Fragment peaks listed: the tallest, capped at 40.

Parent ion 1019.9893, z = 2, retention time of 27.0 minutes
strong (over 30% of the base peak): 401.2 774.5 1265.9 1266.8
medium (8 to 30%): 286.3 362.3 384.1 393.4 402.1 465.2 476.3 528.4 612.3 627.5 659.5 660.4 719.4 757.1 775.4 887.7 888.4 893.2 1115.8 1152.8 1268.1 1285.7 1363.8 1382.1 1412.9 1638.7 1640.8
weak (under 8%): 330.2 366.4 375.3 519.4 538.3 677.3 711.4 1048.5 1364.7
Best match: REDEEDIPYHQPQQVR, probability 99%
Calculated mass: 2037.9504 Da
Precursor mass error: +6.7 ppm
Matched intensity: 59%
Backbone bonds with an ion: 7 of 15
Protein: IQ domain-containing protein N (Iqcn, A0A1D5RMD1)
Taxon: Mus musculus
Order taken from the database: R1-E2, Y9-Q11, P12-R16
Marked peaks: {"286.3": "b2+", "384.1": "b3-NH3+", "401.2": "b3+", "528.4": "y8++", "627.5": "y5+", "659.5": "b5+", "774.5": "b6+", "775.4": "b6+ 13C", "887.7": "b7+", "1152.8": "y9+", "1265.9": "y10+", "1266.8": "y10+ 13C", "1363.8": "y11-NH3+", "1364.7": "y11-NH3+ 13C", "1412.9": "b11+"}

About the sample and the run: The sample originates from Mus musculus. Cleaved with trypsin. Fragmentation was carried out by CID, with LTQ Orbitrap Elite as the instrument. Low-resolution MS/MS; allow 0.5 m/z on fragment masses.